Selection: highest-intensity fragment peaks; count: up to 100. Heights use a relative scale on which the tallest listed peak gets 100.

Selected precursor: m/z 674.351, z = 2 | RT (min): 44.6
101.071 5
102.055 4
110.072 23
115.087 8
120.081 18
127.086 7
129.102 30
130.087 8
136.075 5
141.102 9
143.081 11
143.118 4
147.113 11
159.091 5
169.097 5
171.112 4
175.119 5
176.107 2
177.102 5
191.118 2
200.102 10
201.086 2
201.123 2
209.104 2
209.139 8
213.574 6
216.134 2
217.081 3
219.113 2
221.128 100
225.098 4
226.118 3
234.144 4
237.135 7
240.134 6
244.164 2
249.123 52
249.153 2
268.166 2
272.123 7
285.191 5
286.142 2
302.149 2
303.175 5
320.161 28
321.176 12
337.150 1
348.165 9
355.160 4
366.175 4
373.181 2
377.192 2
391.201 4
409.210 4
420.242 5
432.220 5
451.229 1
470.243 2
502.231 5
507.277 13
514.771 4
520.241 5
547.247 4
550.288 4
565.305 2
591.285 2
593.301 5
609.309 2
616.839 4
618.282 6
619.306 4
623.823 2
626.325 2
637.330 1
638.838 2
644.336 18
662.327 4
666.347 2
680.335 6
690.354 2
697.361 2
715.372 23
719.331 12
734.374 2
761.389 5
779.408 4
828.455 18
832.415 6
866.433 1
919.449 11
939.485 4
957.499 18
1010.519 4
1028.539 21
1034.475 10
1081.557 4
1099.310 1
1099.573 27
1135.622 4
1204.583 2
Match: TFAAEIAHSVSSK
Confidence: high
Formula: C59H94N16O20 | Calculated monoisotopic mass: 1346.6830 Da | Intensity explained: 67% | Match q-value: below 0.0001 | Protein's organism: Dreissena polymorpha | Order not shown by the fragments: none
Fragment matches: 102.06 (imm E), 110.07 (imm H), 115.09 (int(AA-28)), 120.08 (imm F), 129.10 (y1-18), 130.09 (y1-17), 143.08 (int(AA)), 147.11 (y1), 191.12 (int(FA-28)), 201.09 (int(AE)), 209.10 (int(AH)), 216.13 (y2-18), 219.11 (int(FA)), 221.13 (a2), 225.10 (int(HS)), 234.14 (y2), 249.12 (b2), 272.12 (int(AAE)), 302.15 (b3-18), 320.16 (b3), 321.18 (y3), 391.20 (b4), 420.24 (y4), 451.23 (int(EIAH)), 470.24 (y9-18^2), 502.23 (b5-18), 507.28 (y5), 514.77 (y10^2), 520.24 (b5), 550.29 (y11^2), 623.82 (y12^2), 626.33 (y6-18), 644.34 (y6), 697.36 (y7-18), 715.37 (y7), 828.46 (y8), 939.49 (y9-18), 957.50 (y9), 1010.52 (y10-18), 1028.54 (y10), 1081.56 (y11-18), 1099.57 (y11)

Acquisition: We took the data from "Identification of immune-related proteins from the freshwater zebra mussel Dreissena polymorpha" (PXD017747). The sample was taken from Dreissena polymorpha. Peptides were produced with trypsin as the protease. These spectra were measured on Q Exactive HF.